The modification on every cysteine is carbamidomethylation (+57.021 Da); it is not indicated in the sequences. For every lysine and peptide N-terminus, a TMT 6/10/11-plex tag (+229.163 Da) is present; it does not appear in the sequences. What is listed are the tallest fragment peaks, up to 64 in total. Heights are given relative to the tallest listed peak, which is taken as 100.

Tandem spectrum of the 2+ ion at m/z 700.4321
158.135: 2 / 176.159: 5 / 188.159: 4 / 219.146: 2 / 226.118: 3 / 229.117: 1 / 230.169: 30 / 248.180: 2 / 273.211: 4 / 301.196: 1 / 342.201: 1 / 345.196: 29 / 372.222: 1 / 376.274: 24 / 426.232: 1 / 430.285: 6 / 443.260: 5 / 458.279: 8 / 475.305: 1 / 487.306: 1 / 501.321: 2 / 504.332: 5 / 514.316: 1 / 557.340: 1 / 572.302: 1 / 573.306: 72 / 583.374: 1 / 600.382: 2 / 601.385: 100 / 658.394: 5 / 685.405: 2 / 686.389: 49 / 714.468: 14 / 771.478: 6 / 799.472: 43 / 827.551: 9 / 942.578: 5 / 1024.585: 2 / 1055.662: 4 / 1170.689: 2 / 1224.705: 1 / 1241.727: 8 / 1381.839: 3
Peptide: DIDIIPQK 99%
Calculated monoisotopic mass: 1398.8488 Da
Explained intensity: 89%
Cleavages seen: 7 of 7
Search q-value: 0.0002
Protein's organism: Nematostella vectensis
Neutral mass: 1398.850 Da
Order not shown by the fragments: none
Ions assigned:
- internal-PQ, 226.118
- internal-ID, 229.117
- whole tag, 230.169
- internal-IDI, 342.201
- b1, 345.196
- y1, 376.274
- a2, 430.285
- b2, 458.279
- y2-NH3, 487.306
- y2, 504.332
- b3, 573.306
- y3-H2O, 583.374
- y3, 601.385
- a4, 658.394
- b4, 686.389
- y4, 714.468
- a5, 771.478
- b5, 799.472
- y5, 827.551
- y6, 942.578
- b7, 1024.585
- y7, 1055.662

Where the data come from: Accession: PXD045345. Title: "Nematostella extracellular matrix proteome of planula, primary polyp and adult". Sample source (organism): Nematostella vectensis. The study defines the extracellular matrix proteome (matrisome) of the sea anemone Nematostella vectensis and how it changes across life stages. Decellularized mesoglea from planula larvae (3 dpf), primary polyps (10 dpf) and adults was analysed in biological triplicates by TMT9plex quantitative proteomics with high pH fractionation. Sample details: material: decellularized mesoglea (extracellular matrix). Digestion of the proteins employed trypsin. The data come from Q Exactive.